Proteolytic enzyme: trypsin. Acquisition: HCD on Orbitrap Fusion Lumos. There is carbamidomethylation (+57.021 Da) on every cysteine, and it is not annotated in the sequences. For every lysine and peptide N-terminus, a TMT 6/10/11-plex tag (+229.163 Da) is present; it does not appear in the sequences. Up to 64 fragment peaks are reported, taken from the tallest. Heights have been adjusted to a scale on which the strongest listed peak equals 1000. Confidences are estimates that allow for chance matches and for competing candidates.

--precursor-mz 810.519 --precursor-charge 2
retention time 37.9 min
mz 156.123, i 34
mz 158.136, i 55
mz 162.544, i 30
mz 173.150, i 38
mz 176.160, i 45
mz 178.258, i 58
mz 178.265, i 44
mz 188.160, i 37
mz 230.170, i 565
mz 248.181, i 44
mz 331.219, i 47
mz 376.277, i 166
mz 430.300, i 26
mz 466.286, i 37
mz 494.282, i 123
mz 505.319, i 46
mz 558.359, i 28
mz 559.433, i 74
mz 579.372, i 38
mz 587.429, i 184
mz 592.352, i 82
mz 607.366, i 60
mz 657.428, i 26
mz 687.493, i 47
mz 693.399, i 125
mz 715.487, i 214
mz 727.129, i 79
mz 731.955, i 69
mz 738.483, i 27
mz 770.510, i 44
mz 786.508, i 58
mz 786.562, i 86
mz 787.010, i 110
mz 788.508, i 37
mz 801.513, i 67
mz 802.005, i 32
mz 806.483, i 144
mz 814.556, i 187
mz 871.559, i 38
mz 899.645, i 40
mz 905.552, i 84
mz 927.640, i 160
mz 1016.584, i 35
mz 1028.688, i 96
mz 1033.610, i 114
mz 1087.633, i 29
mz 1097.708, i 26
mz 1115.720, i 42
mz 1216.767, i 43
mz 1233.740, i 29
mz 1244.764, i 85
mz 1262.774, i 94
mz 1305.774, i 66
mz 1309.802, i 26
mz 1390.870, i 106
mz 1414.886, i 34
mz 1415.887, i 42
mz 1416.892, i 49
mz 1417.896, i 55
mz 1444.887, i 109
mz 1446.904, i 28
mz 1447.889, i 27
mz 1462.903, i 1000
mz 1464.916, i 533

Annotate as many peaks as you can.
y1 +K	376.277
y2 +E	505.319
y3 +S	592.352
y4 +T	693.399
y5 +L	806.483
y6 +V	905.552
y7 +Q	1033.610
b1 +K	587.429
b2 +Q	715.487
b3 +V	814.556
b4 +L	927.640
b5 +T	1028.688
b6 +S	1115.720
b6^2+	558.359
b7 +E	1244.764
y7-NH3	1016.584
b6-H2O	1097.708
a1	559.433
a2	687.493
a3	786.562
a4	899.645
a7	1216.767
p-H2O^2+	801.513
p-NH3^2+	802.005
whole tag	230.170

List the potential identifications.
KQVLTSEK
Certainty: 0.99

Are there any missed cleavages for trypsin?
Uncut after K1; total 1.

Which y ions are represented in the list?
y1, y2, y3, y4, y5, y6 and y7.

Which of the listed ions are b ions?
b1, b2, b3, b4, b5, b6 and b7.